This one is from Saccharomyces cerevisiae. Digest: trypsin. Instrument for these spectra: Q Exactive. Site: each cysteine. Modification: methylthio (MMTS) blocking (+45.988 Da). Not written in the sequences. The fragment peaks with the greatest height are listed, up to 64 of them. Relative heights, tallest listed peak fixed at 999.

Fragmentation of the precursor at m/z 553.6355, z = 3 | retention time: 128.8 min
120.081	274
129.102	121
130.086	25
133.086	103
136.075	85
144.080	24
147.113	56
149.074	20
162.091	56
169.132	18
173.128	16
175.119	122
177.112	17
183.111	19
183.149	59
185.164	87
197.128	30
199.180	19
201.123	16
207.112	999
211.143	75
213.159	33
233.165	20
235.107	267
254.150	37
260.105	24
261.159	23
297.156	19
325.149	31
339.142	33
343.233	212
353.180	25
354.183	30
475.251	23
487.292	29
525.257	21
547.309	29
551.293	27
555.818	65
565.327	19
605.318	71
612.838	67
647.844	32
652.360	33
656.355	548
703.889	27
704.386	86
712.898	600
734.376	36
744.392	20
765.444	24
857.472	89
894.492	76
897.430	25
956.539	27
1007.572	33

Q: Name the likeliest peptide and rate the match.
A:
1) SFLSNHVLRPFWR [high]

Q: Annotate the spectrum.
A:
175.119: y1
605.318: y4
487.292: y7 2+
555.818: y8 2+
612.838: y9 2+
656.355: y10 2+
712.898: y11 2+
235.107: b2
744.392: y5-NH3
857.472: y6-NH3
956.539: y7-NH3
547.309: y8-NH3 2+
647.844: y10-NH3 2+
703.889: y11-H2O 2+
704.386: y11-NH3 2+
734.376: b12-NH3 2+
207.112: a2
173.128: LS-CO internal
183.111: LS-H2O internal
185.164: VL-CO internal
201.123: LS internal
213.159: VL internal
233.165: FL-CO internal
261.159: FL internal
339.142: SNH internal
120.081: immonium F